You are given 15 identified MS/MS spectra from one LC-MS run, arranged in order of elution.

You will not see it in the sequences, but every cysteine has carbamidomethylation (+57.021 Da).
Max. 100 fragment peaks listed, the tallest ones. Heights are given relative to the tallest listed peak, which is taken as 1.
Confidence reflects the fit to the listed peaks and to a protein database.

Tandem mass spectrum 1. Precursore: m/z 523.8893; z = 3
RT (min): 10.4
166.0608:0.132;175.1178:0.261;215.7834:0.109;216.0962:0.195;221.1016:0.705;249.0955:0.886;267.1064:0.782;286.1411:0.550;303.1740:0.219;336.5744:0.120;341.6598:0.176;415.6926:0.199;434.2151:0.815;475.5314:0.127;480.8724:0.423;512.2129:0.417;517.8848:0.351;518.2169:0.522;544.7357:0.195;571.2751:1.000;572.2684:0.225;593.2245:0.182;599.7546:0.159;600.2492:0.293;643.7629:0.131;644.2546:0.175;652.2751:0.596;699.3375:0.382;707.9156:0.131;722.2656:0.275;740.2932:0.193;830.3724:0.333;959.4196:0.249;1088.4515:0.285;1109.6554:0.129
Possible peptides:
1. EHSQEEMQHMQR - 0.99
Mods: none
Explained intensity: 81%
Bonds covered: 10 of 11
Fragment assignments: [(175.1178, "y1"), (216.0962, "int(SQ)"), (249.0955, "b2-H2O"), (267.1064, "b2"), (286.1411, "y4++"), (303.1740, "y2"), (341.6598, "y5-NH3++"), (415.6926, "y6++"), (434.2151, "y3"), (480.8724, "y11+++"), (517.8848, "precursor-H2O+++"), (518.2169, "precursor-NH3+++"), (544.7357, "y8++"), (571.2751, "y4"), (593.2245, "b5-H2O"), (599.7546, "y9-H2O++"), (600.2492, "y9-NH3++"), (643.7629, "y10-NH3++"), (652.2751, "y10++"), (699.3375, "y5"), (722.2656, "b6-H2O"), (740.2932, "b6"), (830.3724, "y6"), (959.4196, "y7"), (1088.4515, "y8")]

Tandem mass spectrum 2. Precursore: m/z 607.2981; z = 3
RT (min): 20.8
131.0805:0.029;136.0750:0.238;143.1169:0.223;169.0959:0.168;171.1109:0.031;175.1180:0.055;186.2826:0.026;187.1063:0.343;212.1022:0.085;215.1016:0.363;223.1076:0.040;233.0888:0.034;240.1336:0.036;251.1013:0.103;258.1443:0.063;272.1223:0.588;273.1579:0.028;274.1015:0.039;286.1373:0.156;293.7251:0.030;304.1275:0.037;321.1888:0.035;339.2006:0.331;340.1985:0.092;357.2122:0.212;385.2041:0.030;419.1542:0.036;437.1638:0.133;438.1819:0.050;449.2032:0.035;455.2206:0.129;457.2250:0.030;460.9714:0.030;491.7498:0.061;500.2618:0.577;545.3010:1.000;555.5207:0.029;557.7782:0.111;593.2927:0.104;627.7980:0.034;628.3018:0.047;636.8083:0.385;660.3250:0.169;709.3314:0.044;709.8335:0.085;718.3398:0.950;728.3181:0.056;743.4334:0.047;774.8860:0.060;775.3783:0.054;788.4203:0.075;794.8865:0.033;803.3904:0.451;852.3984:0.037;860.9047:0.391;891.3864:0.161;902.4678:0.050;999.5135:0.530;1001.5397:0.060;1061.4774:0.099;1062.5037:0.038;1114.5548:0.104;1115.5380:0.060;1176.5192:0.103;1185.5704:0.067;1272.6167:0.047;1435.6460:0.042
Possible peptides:
1. VDGIYSADPNKDPTATR - 0.99
Mods: none
Explained intensity: 84%
Bonds covered: 13 of 16
Fragment assignments: [(136.0750, "immonium Y"), (143.1169, "int(GI-CO)"), (171.1109, "int(GI)"), (175.1180, "y1"), (187.1063, "a2"), (212.1022, "int(PN)"), (215.1016, "b2"), (223.1076, "int(YS-CO)"), (233.0888, "int(YS-H2O)"), (251.1013, "int(YS)"), (272.1223, "b3"), (273.1579, "y5++"), (274.1015, "int(SAD)"), (286.1373, "int(DGI)"), (340.1985, "int(PNK)"), (357.2122, "a4"), (385.2041, "b4"), (437.1638, "int(YSAD)"), (449.2032, "int(DGIY)"), (455.2206, "int(DPNK)"), (491.7498, "y9-NH3++"), (500.2618, "y9++"), (545.3010, "y5"), (557.7782, "y10++"), (593.2927, "y11++"), (627.7980, "y12-H2O++"), (628.3018, "y12-NH3++"), (636.8083, "y12++"), (660.3250, "y6"), (709.3314, "y13-H2O++"), (709.8335, "y13-NH3++"), (718.3398, "y13++"), (774.8860, "y14++"), (788.4203, "y7"), (794.8865, "y15-NH3++"), (803.3904, "y15++"), (852.3984, "y16-NH3++"), (860.9047, "y16++"), (902.4678, "y8"), (999.5135, "y9"), (1114.5548, "y10"), (1185.5704, "y11"), (1272.6167, "y12")]

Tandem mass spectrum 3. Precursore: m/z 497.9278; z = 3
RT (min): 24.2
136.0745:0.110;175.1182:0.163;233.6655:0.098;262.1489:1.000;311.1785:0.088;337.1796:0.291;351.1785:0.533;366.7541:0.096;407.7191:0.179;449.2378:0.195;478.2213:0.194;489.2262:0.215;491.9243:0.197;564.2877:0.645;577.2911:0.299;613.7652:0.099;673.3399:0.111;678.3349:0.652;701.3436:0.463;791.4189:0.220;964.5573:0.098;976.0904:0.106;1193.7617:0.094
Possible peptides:
1. RPFYHLTVTDSR - 0.99
Mods: none
Explained intensity: 79%
Bonds covered: 7 of 11
Fragment assignments: [(136.0745, "immonium Y"), (175.1182, "y1"), (262.1489, "y2"), (351.1785, "b5++"), (407.7191, "b6++"), (449.2378, "b7-H2O++"), (478.2213, "y4"), (491.9243, "precursor-H2O+++"), (564.2877, "b4"), (577.2911, "y5"), (678.3349, "y6"), (701.3436, "b5"), (791.4189, "y7")]

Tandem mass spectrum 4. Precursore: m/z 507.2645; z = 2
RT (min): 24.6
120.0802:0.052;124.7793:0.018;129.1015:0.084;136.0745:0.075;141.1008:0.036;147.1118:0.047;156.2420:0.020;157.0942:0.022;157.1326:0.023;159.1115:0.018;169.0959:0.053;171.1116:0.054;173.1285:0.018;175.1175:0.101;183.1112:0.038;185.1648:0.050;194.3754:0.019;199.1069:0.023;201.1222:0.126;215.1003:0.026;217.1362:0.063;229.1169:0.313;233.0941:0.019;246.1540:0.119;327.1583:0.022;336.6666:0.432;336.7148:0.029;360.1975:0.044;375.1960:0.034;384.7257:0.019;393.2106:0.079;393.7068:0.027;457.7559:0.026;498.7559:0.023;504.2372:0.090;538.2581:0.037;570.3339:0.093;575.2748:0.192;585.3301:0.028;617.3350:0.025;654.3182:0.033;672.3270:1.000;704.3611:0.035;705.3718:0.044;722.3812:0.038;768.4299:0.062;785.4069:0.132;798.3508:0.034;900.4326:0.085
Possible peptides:
1. LDLPAEEAR - 0.99
Mods: none
Explained intensity: 69%
Bonds covered: 8 of 8
Fragment assignments: [(141.1008, "int(PA-CO)"), (169.0959, "int(PA)"), (175.1175, "y1"), (201.1222, "a2"), (229.1169, "b2"), (246.1540, "y2"), (336.6666, "y6++"), (375.1960, "y3"), (393.2106, "y7++"), (504.2372, "y4"), (575.2748, "y5"), (654.3182, "y6-H2O"), (672.3270, "y6"), (785.4069, "y7"), (900.4326, "y8")]

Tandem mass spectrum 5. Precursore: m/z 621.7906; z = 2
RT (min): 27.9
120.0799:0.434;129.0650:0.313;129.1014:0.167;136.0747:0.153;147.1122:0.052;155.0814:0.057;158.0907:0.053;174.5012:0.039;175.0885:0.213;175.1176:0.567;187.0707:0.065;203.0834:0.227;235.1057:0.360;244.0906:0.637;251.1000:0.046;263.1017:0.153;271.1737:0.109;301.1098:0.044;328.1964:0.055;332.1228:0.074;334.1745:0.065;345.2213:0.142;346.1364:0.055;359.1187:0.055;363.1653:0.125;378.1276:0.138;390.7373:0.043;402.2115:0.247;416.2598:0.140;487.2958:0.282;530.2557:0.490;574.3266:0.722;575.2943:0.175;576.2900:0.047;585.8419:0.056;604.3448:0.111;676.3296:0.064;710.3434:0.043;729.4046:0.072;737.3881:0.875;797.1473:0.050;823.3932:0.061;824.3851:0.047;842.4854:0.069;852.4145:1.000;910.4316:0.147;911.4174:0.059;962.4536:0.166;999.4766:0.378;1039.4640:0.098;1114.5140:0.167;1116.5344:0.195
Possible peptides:
1. GADFDYSAAAVR - 0.99
Mods: none
Explained intensity: 65%
Bonds covered: 9 of 11
Fragment assignments: [(120.0799, "immonium F"), (129.0650, "b2"), (136.0747, "immonium Y"), (158.0907, "y1-NH3"), (175.1176, "y1"), (187.0707, "int(AD)"), (235.1057, "int(DF-CO)"), (244.0906, "b3"), (251.1000, "int(YS)"), (263.1017, "int(DF)"), (328.1964, "y3-NH3"), (345.2213, "y3"), (378.1276, "int(DFD)"), (416.2598, "y4"), (487.2958, "y5"), (574.3266, "y6"), (737.3881, "y7"), (852.4145, "y8"), (999.4766, "y9"), (1114.5140, "y10")]

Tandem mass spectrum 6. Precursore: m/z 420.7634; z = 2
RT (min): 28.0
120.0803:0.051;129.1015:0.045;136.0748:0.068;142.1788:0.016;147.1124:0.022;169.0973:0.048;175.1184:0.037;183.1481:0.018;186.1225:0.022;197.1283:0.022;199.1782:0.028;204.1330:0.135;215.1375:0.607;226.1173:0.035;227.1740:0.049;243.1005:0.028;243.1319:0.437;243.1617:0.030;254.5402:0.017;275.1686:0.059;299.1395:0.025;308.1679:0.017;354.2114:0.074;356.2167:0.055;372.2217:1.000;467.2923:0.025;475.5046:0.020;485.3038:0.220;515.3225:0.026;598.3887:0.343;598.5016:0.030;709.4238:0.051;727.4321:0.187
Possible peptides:
1. LEILPAGK - 0.99
Mods: none
Explained intensity: 89%
Bonds covered: 7 of 7
Fragment assignments: [(129.1015, "y1-H2O"), (147.1124, "y1"), (169.0973, "int(PA)"), (186.1225, "y2-H2O"), (199.1782, "int(IL-CO)"), (204.1330, "y2"), (215.1375, "a2"), (226.1173, "int(PAG)"), (227.1740, "int(IL)"), (243.1319, "b2"), (275.1686, "y3"), (354.2114, "y4-H2O"), (356.2167, "b3"), (372.2217, "y4"), (485.3038, "y5"), (598.3887, "y6"), (709.4238, "y7-H2O"), (727.4321, "y7")]

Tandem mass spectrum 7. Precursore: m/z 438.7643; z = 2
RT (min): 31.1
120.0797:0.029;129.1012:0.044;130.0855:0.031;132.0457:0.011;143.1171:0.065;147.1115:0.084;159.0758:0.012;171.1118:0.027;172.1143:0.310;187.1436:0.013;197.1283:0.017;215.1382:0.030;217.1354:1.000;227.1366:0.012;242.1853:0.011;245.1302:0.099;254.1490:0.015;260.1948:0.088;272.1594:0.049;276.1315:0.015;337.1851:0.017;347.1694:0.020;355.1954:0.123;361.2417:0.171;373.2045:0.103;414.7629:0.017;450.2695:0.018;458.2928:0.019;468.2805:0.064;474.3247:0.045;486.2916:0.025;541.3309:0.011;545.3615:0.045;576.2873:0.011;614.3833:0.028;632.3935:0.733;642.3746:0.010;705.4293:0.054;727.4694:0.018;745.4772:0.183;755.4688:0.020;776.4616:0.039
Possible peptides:
1. MISAITLK - 0.99
Mods: none
Explained intensity: 75%
Bonds covered: 7 of 7
Fragment assignments: [(129.1012, "y1-H2O"), (130.0855, "y1-NH3"), (147.1115, "y1"), (159.0758, "int(SA)"), (187.1436, "int(IT-CO)"), (197.1283, "int(IT-H2O)"), (215.1382, "int(IT)"), (217.1354, "a2"), (242.1853, "y2-H2O"), (245.1302, "b2"), (254.1490, "int(ISA-H2O)"), (260.1948, "y2"), (272.1594, "int(ISA)"), (361.2417, "y3"), (373.2045, "int(SAIT)"), (474.3247, "y4"), (545.3615, "y5"), (614.3833, "y6-H2O"), (632.3935, "y6"), (727.4694, "y7-H2O"), (745.4772, "y7")]

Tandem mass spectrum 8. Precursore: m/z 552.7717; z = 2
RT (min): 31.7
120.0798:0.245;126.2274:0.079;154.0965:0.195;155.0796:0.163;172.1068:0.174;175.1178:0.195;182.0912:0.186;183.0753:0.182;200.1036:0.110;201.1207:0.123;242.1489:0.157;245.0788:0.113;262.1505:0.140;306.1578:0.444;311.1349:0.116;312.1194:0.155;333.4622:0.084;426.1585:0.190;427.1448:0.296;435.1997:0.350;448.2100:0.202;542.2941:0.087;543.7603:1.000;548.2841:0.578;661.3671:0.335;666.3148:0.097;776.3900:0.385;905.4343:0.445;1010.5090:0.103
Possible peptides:
1. QAEDILEMR - 0.99
Mods: none
Explained intensity: 74%
Bonds covered: 7 of 8
Fragment assignments: [(172.1068, "a2"), (175.1178, "y1"), (182.0912, "b2-H2O"), (183.0753, "b2-NH3"), (200.1036, "b2"), (306.1578, "y2"), (311.1349, "b3-H2O"), (312.1194, "b3-NH3"), (426.1585, "b4-H2O"), (427.1448, "b4-NH3"), (435.1997, "y3"), (543.7603, "precursor-H2O++"), (548.2841, "y4"), (661.3671, "y5"), (776.3900, "y6"), (905.4343, "y7")]

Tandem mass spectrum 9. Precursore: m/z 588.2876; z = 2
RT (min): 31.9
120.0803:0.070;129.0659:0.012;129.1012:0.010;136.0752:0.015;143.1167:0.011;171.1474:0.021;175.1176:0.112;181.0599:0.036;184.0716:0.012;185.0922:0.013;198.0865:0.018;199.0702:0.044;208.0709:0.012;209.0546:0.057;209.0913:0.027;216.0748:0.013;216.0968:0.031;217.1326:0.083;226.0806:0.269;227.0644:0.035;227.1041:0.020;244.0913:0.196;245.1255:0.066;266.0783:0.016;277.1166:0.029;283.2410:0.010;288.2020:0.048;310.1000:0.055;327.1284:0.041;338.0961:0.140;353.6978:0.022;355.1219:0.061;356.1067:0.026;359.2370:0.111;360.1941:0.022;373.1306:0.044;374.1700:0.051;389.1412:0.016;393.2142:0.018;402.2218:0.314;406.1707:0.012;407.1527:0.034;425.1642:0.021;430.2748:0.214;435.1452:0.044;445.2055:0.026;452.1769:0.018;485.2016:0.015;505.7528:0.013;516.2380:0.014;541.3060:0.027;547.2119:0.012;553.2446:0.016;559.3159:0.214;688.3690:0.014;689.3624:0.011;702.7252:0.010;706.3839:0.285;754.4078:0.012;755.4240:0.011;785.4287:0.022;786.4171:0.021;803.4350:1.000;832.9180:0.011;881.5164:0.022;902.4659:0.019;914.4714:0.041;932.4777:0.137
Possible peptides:
1. ENEPFEAALR - 0.99
Mods: none
Explained intensity: 81%
Bonds covered: 8 of 9
Fragment assignments: [(120.0803, "immonium F"), (175.1176, "y1"), (216.0968, "a2"), (217.1326, "int(PF-CO)"), (226.0806, "b2-H2O"), (227.0644, "b2-NH3"), (244.0913, "b2"), (245.1255, "int(PF)"), (277.1166, "int(FE)"), (288.2020, "y2"), (353.6978, "y6++"), (355.1219, "b3-H2O"), (356.1067, "b3-NH3"), (359.2370, "y3"), (373.1306, "b3"), (374.1700, "int(EPF)"), (393.2142, "y7-H2O++"), (402.2218, "y7++"), (430.2748, "y4"), (445.2055, "int(PFEA)"), (452.1769, "b4-H2O"), (516.2380, "int(PFEAA)"), (541.3060, "y5-H2O"), (559.3159, "y5"), (688.3690, "y6-H2O"), (689.3624, "y6-NH3"), (706.3839, "y6"), (785.4287, "y7-H2O"), (786.4171, "y7-NH3"), (803.4350, "y7"), (914.4714, "y8-H2O"), (932.4777, "y8")]

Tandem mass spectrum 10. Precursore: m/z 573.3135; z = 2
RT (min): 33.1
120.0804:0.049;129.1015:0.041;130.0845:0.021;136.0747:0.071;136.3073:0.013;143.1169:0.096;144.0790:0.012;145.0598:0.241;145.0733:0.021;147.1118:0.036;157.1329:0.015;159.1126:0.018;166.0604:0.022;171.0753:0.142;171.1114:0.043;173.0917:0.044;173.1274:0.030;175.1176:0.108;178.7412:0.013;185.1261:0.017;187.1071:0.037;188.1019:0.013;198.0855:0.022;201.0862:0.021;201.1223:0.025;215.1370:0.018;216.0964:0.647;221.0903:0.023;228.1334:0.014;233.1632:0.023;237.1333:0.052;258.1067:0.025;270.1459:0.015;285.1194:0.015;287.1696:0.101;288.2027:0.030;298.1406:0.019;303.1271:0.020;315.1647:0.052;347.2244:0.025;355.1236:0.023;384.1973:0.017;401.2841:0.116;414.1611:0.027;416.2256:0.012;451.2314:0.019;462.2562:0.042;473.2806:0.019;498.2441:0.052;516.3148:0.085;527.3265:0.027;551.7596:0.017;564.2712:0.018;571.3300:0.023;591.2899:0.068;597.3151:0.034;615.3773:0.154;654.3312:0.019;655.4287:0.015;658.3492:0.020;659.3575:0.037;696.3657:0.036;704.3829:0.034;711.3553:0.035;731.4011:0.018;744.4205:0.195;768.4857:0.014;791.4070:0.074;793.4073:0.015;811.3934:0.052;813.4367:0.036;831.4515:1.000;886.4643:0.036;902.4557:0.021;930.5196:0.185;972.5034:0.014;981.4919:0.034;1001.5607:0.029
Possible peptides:
1. SGAVSEVDLLR - 0.99
Mods: none
Explained intensity: 66%
Bonds covered: 9 of 10
Fragment assignments: [(143.1169, "int(AV-CO)"), (145.0598, "b2"), (159.1126, "int(VS-CO)"), (171.1114, "int(AV)"), (175.1176, "y1"), (187.1071, "int(VS)"), (188.1019, "a3"), (198.0855, "b3-H2O"), (216.0964, "b3"), (228.1334, "int(GAV)"), (287.1696, "a4"), (288.2027, "y2"), (315.1647, "b4"), (401.2841, "y3"), (416.2256, "y7++"), (516.3148, "y4"), (615.3773, "y5"), (744.4205, "y6"), (813.4367, "y7-H2O"), (831.4515, "y7"), (930.5196, "y8"), (1001.5607, "y9")]

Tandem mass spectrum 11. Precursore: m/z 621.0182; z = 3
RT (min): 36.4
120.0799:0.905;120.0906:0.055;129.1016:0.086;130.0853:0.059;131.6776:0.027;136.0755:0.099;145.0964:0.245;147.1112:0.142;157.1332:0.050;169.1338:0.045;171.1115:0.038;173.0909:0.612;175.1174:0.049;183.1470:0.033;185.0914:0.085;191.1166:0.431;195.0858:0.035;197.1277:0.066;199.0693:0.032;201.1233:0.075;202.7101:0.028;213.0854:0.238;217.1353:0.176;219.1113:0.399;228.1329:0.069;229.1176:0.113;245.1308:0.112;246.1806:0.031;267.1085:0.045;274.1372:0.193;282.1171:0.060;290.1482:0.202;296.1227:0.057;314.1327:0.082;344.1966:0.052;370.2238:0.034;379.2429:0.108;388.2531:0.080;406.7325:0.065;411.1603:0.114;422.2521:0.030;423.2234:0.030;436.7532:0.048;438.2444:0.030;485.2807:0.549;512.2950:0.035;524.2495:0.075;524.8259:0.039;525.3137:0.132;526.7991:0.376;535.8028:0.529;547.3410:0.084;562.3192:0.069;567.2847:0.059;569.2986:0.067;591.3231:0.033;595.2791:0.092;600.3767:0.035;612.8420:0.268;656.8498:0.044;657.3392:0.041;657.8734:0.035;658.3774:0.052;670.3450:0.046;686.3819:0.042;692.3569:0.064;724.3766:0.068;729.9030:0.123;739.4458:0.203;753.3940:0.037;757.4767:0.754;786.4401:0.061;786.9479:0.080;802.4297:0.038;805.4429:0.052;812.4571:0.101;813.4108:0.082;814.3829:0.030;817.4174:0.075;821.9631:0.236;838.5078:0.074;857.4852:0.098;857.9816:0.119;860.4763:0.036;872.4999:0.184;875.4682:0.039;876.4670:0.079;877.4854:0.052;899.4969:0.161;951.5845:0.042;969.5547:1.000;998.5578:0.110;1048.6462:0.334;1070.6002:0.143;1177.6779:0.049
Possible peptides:
1. FAALSGHEPLVTLHGALK - 0.99
Mods: none
Explained intensity: 33%
Bonds covered: 14 of 17
Fragment assignments: [(120.0799, "immonium F"), (129.1016, "y1-H2O"), (130.0853, "y1-NH3"), (147.1112, "y1"), (191.1166, "a2"), (219.1113, "b2"), (282.1171, "int(SGH)"), (290.1482, "b3"), (370.2238, "y7++"), (388.2531, "y4"), (411.1603, "int(SGHE)"), (524.8259, "y10++"), (525.3137, "y5"), (657.8734, "y12++"), (658.3774, "y12++ M+1"), (686.3819, "y13++"), (729.9030, "y14++"), (739.4458, "y7"), (786.4401, "y15++"), (786.9479, "y15++ M+1"), (821.9631, "y16++"), (838.5078, "y8"), (857.4852, "y17++"), (857.9816, "y17++ M+1"), (951.5845, "y9"), (1048.6462, "y10"), (1177.6779, "y11")]

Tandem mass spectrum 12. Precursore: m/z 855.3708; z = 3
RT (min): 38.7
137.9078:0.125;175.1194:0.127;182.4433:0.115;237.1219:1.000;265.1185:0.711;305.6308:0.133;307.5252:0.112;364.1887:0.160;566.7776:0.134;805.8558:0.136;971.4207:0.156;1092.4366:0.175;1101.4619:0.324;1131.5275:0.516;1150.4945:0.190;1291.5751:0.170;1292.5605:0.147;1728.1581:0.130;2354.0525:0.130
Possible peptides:
1. TYVEMENSTFACPGHQGGEFFR - 0.90
Mods: only the fixed ones
Explained intensity: 68%
Bonds covered: 6 of 21
Fragment assignments: [(175.1194, "y1"), (237.1219, "a2"), (265.1185, "b2"), (364.1887, "b3"), (805.8558, "y14++"), (1092.4366, "y19-NH3++"), (1131.5275, "y10"), (1150.4945, "y20++"), (1291.5751, "y11")]

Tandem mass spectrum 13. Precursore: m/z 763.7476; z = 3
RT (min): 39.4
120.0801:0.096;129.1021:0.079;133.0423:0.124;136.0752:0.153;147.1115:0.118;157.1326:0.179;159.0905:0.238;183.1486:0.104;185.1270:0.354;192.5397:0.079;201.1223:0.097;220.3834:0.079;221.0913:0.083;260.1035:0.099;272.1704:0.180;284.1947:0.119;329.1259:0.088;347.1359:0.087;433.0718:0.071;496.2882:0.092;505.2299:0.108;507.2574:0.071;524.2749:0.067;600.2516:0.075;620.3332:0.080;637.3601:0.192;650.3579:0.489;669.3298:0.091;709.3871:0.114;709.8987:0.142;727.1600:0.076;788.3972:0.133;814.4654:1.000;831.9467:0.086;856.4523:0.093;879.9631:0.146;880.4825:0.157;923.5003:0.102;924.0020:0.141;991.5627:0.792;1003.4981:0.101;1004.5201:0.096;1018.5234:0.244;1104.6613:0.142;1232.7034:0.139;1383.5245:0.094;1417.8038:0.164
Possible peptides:
1. LAVCSMPIGQQLPSHSVIVPR - 0.90
Mods: only the fixed ones
Explained intensity: 54%
Bonds covered: 9 of 20
Fragment assignments: [(133.0423, "immonium C(cam)"), (157.1326, "a2"), (185.1270, "b2"), (260.1035, "int(VC)"), (272.1704, "y2"), (284.1947, "b3"), (329.1259, "int(VCS-H2O)"), (347.1359, "int(VCS)"), (496.2882, "y9++"), (637.3601, "int(PIGQQL)"), (709.3871, "y13++"), (814.4654, "y15++"), (923.5003, "y17++"), (924.0020, "y17++ M+1"), (991.5627, "y9"), (1104.6613, "y10"), (1232.7034, "y11"), (1417.8038, "y13")]

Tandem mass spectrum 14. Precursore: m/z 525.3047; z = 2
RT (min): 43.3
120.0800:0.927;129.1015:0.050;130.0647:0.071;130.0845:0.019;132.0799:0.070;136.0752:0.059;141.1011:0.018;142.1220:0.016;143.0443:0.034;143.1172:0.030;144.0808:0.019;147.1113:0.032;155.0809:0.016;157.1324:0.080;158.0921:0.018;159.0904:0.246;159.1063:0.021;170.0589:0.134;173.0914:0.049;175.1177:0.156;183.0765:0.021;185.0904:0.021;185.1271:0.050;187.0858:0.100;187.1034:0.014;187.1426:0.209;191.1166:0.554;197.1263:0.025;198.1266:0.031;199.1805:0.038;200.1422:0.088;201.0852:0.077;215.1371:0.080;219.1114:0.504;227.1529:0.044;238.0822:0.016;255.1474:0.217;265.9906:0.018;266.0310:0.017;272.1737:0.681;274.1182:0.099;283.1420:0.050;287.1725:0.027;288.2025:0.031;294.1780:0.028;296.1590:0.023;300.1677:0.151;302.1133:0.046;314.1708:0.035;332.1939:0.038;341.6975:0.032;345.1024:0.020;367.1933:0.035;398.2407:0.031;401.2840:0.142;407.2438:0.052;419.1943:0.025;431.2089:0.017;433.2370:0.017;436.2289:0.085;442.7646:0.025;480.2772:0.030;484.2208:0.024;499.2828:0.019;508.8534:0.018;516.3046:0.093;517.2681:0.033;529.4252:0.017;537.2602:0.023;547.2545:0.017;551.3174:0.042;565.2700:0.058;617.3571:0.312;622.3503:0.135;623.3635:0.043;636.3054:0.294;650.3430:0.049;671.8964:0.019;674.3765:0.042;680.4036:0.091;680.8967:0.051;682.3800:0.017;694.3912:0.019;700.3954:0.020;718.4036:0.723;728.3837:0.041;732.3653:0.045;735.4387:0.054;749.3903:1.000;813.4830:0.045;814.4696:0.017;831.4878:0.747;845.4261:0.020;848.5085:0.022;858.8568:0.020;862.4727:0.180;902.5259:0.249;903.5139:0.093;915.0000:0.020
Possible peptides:
1. FALTTDLLR - 0.99
Mods: none
Explained intensity: 48%
Bonds covered: 8 of 8
Fragment assignments: [(120.0800, "immonium F"), (157.1324, "int(AL-CO)"), (158.0921, "y1-NH3"), (175.1177, "y1"), (185.1271, "int(AL)"), (187.1426, "int(LT-CO)"), (191.1166, "a2"), (197.1263, "int(LT-H2O)"), (215.1371, "int(LT)"), (219.1114, "b2"), (288.2025, "y2"), (332.1939, "b3"), (401.2840, "y3"), (407.2438, "y7-H2O++"), (431.2089, "int(LTTD)"), (433.2370, "b4"), (442.7646, "y8-H2O++"), (499.2828, "y4-NH3"), (516.3046, "y4"), (617.3571, "y5"), (700.3954, "y6-H2O"), (718.4036, "y6"), (813.4830, "y7-H2O"), (831.4878, "y7"), (902.5259, "y8")]

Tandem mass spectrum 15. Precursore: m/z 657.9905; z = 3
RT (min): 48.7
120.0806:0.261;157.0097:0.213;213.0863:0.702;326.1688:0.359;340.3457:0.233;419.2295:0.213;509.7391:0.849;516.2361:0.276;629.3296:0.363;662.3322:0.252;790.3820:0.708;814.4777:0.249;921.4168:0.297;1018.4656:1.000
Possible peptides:
1. SSNNLLPDLPMQENPFR - 0.90
Mods: none
Explained intensity: 88%
Bonds covered: 7 of 16
Fragment assignments: [(120.0806, "immonium F"), (213.0863, "int(PD)"), (326.1688, "int(LPD)"), (419.2295, "y3"), (509.7391, "y8++"), (516.2361, "b5"), (629.3296, "b6"), (662.3322, "y5"), (790.3820, "y6"), (921.4168, "y7"), (1018.4656, "y8")]

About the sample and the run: Proteolysis was carried out with trypsin. Acquired on Orbitrap Exploris 480 with HCD.